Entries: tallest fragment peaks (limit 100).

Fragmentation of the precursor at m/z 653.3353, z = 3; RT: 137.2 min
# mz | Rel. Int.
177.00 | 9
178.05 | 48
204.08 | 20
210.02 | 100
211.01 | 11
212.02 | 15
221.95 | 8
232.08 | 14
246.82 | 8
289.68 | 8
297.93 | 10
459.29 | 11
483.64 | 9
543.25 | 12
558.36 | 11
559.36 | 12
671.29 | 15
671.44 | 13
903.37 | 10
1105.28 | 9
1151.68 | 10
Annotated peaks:
mz,ion
459.29,y5
558.36,y6 +V
671.44,y7 +L
232.08,b2 +C(cam)A
543.25,b5 +PTL
204.08,a2
Sequence: C(cam)APTLDEDVTNALVGALAK (probable, 90%)
Mods: carbamidomethylation on C1
Formula: C83H140N22O30S
Calculated monoisotopic mass: 1956.9826 Da
Intensity explained: 22%
Backbone bonds with an ion: 5 of 18
Precursor neutral mass: 1956.984 Da
Order not fixed by the main ion series: C1-A2, P3-L5, D6-A12, G15-K19

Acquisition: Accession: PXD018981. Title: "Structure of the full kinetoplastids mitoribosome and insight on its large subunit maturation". Organisms in this study: Leishmania tarentolae and Trypanosoma cruzi cruzi. The sample was digested using trypsin. Acquisition was done on Q Exactive.